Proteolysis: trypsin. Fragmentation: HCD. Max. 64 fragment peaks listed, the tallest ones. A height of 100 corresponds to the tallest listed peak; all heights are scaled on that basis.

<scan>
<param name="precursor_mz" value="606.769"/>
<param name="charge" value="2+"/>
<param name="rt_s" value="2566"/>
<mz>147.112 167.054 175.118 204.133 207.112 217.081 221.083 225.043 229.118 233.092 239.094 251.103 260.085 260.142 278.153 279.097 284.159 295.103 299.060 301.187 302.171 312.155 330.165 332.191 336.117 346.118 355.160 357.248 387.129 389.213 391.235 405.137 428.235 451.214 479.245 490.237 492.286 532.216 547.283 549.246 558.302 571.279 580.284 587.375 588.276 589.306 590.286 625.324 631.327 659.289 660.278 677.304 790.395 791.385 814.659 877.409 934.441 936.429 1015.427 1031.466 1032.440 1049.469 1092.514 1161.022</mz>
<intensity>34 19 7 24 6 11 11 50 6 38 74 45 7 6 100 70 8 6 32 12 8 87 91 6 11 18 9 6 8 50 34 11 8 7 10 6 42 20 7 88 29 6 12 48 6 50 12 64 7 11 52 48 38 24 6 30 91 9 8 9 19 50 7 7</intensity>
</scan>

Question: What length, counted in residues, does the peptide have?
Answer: Length: 11 residues.

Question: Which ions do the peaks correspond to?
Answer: 147.112 y1 +K, 204.133 y2 +G, 332.191 y3 +Q, 389.213 y4 +G, 549.246 y5 +C[Carbamidomethyl], 677.304 y6 +Q, 790.395 y7 +L, 877.409 y8 +S, 934.441 y9 +G, 1049.469 y10 +D, 279.097 b2 +YD, 336.117 b3 +G, 532.216 y5-NH3, 660.278 y6-NH3, 1031.466 y10-H2O, 1032.440 y10-NH3, 405.137 b4-H2O, 251.103 a2, 260.085 internal-DGS, 346.118 internal-QC[Carbamidomethyl]G

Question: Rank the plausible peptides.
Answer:
1. YDGSLQC[Carbamidomethyl]GQGK | 0.99

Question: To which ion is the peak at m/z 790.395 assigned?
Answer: The peak at m/z 790.395 is y7: the last 7 residues (LQCGQGK), charge 1+.

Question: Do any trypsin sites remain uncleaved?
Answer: Missed cleavages: none.